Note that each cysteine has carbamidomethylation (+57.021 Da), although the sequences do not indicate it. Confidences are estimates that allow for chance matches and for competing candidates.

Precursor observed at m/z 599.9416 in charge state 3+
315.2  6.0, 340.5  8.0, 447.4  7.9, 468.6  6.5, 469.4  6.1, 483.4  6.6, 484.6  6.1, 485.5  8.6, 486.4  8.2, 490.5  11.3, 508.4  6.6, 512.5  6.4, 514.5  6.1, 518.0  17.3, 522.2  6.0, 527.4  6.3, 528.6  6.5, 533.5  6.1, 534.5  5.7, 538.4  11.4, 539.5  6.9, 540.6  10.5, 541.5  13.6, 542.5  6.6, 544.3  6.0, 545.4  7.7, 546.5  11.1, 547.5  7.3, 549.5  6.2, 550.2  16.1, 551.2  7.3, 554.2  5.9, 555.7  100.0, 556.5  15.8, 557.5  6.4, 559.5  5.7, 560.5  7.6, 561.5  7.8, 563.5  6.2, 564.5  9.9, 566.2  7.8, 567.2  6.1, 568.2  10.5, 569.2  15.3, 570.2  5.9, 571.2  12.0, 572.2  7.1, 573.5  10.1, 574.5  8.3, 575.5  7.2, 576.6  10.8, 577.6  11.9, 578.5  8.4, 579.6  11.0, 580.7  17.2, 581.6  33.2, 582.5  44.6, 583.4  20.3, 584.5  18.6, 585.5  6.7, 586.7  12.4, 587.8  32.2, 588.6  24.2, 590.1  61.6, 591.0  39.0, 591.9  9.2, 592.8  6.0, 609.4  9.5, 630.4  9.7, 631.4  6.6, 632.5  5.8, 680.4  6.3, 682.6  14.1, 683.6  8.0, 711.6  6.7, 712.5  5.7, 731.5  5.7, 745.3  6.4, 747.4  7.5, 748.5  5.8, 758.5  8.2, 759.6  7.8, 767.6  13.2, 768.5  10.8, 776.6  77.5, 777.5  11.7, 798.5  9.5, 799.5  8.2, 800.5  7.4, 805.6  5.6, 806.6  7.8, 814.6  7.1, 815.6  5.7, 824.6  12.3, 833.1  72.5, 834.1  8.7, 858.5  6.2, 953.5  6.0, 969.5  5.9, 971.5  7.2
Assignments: {"b7": 538.4, "b8 +A": 609.4, "b9 +A": 680.4, "b17(2+)": 776.6, "b18(2+) or y7": 833.1}
Likeliest peptide: VAGAPAAAAGNNDLDNELD
P(correct): 0.90
Also possible: none in contention
Elemental formula: C73H116N22O31 | Error: -8.2 ppm | Matched intensity: 14% | Backbone bonds with an ion: 4 of 18 | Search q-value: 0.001

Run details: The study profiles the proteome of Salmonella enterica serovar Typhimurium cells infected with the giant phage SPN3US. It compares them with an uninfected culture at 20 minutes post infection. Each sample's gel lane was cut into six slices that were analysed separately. Proteins were cut into peptides with trypsin. The peptides were measured on LTQ Orbitrap Velos. Fragment masses are of low resolution, good to about 0.5 m/z.